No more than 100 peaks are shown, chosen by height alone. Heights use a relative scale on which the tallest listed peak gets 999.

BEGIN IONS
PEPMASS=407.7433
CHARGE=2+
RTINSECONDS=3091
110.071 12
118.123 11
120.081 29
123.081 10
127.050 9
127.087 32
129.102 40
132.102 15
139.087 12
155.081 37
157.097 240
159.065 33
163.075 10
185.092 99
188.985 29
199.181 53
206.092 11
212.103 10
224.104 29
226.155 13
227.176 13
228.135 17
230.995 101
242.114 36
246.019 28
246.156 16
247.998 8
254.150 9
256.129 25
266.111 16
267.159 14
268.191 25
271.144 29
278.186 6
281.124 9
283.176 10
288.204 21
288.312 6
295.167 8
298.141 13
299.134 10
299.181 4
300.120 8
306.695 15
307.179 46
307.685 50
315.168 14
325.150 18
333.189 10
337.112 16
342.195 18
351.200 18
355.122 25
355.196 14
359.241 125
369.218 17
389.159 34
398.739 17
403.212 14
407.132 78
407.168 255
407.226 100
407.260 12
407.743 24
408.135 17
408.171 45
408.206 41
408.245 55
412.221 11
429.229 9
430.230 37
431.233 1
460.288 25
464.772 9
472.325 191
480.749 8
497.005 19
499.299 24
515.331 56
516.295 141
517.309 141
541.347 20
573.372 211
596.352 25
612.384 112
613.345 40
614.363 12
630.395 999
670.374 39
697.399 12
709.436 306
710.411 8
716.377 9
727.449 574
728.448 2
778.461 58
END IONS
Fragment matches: y6 630.395, y7 727.449, y7-H2O 709.436, a2 157.097, y5 573.372, y4 472.325, y3 359.241, y6-H2O 612.384, b2 185.092, int(PG) 155.081, b3 242.114, int(PG-CO) 127.087, b3-H2O 224.104, int(PGTLAR) 596.352, int(PGT) 256.129, prec++ 407.743, y2 288.204, b4-H2O 325.150, b7++ 342.195, prec-H2O++ 398.739, y1 132.102, y6-H2O++ 306.695, b7-H2O++ 333.189, y5-H2O++ 278.186, y7 isotope 728.448
Candidates, best first:
* SPGTLARL	99%
Modified residues: none | Molecular formula: C35H63N11O11 | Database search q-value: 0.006 | Protein match: Smoothelin (SMTN, P53814) | Residues: 514-521 | Species: Homo sapiens

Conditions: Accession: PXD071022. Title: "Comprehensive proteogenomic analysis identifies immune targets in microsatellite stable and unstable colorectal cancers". Organism(s): Homo sapiens. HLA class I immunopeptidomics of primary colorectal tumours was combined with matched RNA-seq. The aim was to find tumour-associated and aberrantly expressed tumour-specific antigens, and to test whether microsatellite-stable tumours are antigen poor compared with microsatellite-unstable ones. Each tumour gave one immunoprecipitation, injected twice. Experimental condition: material: primary tumor tissue (colon); clinical group: mucinous adenocarcinoma; extract: HLA class I peptides (W6/32 immunoprecipitation). Undigested sample; no protease applied. Instrument | Orbitrap Ascend.